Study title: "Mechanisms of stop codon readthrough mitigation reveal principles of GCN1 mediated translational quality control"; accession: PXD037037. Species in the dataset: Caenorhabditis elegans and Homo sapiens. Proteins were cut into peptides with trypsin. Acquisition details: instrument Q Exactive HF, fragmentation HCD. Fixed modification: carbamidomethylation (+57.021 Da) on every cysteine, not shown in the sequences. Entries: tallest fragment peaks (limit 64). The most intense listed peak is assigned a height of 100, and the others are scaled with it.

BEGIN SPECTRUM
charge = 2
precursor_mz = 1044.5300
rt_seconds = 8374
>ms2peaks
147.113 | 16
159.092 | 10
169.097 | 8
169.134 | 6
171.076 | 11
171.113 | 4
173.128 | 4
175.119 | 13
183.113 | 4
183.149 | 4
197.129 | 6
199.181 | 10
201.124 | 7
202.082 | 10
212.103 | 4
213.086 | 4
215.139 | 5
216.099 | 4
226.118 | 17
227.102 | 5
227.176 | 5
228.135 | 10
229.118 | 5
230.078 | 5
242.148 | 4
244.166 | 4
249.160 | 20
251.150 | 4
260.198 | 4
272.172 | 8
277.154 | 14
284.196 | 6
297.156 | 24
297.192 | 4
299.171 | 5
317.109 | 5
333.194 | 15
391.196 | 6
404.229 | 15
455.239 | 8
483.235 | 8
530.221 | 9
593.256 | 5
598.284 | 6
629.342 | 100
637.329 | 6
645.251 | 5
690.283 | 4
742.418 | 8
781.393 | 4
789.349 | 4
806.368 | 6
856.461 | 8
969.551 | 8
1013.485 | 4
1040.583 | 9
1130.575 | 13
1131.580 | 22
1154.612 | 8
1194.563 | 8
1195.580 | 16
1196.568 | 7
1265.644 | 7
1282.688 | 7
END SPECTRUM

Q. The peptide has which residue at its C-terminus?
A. K (lysine).

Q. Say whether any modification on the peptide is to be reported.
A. Nope.

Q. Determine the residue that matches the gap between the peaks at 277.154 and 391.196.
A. Difference 114.042, in line with asparagine (N) (residue mass 114.043).

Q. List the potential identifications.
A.
  YLNSDNVQNALNIPQAWK (high, 99%)

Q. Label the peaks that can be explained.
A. 629.34 -> y(5), 297.16 -> int PQA, 249.16 -> a(2), 226.12 -> int PQ, 147.11 -> y(1), 404.23 -> y(3), 333.19 -> y(2), 277.15 -> b(2), 159.09 -> immonium W, 228.14 -> int LN, 202.08 -> int NS, 1040.58 -> y(9), 483.24 -> int PQAW, 969.55 -> y(8), 742.42 -> y(6), 856.46 -> y(7), 1265.64 -> y(11)-NH3, 1282.69 -> y(11), 806.37 -> b(7), 391.20 -> b(3), 593.26 -> b(5), 299.17 -> int NAL, 230.08 -> int DN, 317.11 -> int NSD, 789.35 -> b(7)-NH3, 690.28 -> b(6)-NH3

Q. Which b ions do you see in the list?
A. b2, b3, b5 and b7.

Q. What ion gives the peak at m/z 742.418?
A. The peak at m/z 742.418 belongs to y(6), i.e. the last 6 residues (IPQAWK), charge 1+.